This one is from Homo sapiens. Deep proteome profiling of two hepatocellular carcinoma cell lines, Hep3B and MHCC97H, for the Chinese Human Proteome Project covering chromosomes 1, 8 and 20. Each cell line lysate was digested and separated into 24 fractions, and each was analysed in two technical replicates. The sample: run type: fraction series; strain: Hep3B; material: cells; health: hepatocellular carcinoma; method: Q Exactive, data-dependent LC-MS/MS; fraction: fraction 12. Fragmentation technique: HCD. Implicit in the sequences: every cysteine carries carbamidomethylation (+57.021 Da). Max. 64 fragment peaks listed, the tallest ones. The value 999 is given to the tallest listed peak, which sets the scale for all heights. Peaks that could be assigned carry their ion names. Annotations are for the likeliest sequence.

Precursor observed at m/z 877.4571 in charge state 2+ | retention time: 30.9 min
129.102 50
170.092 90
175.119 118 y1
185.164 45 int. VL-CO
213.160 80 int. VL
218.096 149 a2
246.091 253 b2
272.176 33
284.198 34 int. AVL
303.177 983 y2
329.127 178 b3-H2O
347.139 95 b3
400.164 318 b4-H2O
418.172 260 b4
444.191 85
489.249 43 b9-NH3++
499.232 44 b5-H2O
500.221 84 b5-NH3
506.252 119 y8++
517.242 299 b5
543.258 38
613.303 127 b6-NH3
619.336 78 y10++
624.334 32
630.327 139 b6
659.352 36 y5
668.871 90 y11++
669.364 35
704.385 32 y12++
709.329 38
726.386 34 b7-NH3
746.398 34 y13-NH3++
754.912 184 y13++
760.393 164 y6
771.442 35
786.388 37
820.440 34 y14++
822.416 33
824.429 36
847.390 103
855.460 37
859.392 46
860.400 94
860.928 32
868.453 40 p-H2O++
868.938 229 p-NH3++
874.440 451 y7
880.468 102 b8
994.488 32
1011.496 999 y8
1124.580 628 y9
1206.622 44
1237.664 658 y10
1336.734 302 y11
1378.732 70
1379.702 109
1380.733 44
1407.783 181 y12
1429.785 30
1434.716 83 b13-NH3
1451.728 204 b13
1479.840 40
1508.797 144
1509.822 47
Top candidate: NMTAVLLHNTQLDQR (prob. 99%)
Mods: none
Molecular formula: C73H124N24O24S
Precursor mass error: +3.2 ppm
Intensity explained: 85%
Protein: Polyribonucleotide nucleotidyltransferase 1, mitochondrial (PNPT1, Q8TCS8)
Species: Homo sapiens
Neutral mass: 1752.900 Da
Stretches of unproven order: Q11-D13